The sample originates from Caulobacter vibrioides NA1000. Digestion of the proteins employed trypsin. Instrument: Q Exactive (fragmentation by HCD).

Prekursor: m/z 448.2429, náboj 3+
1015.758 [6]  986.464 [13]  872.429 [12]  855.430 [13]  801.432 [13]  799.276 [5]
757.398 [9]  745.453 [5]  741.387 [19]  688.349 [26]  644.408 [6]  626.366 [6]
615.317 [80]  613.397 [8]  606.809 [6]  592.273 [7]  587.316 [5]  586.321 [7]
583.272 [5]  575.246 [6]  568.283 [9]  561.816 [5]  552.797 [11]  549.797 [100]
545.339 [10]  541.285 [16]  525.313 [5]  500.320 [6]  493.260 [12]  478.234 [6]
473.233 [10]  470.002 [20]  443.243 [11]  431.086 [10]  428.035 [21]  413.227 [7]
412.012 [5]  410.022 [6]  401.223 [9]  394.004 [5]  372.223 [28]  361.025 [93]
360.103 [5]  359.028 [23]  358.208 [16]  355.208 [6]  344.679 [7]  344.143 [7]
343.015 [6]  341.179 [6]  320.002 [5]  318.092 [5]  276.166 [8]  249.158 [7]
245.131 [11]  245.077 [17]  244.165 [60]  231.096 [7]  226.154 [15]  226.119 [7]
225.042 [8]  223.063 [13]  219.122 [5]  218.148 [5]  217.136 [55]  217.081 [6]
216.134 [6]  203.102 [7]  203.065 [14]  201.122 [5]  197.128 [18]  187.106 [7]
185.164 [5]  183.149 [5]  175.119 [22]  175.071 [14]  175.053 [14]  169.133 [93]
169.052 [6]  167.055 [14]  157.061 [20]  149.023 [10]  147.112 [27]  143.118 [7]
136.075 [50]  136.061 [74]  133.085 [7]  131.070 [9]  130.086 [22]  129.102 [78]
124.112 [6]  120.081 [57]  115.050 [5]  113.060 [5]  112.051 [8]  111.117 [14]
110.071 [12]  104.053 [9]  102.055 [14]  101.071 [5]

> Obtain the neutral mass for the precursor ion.
With 1.00728 as the proton mass, (m/z − 1.00728) × 3 = 1341.707 Da.

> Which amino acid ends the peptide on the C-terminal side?
Lysine, K.

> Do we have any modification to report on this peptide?
No modifications to list.

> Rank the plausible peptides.
LMIRDGALDNPK
Certainty: 99%

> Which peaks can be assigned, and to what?
549.797: y10^2+; 615.317: y11^2+; 129.102: y1-H2O; 244.165: y2; 217.136: a2; 147.112: y1; 130.086: y1-NH3; 358.208: y3; 226.154: y2-H2O; 493.260: b9^2+; 245.131: b2; 473.233: y4; 757.398: b7; 104.053: imm(M); 586.321: y5; 341.179: y3-NH3; 606.809: y11-NH3^2+

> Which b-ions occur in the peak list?
b2, b7 and b9.

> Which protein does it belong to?
N-acyl-L-amino acid amidohydrolase (CCNA_02540, A0A0H3C9C6), residues 183 to 194.

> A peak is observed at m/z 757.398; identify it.
The peak at m/z 757.398 comes from b7, that is, the first 7 residues (LMIRDGA), charge 1+.

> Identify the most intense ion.
The ion y10^2+ gives the peak at m/z 549.797; it corresponds to the last 10 residues (IRDGALDNPK), charge 2+.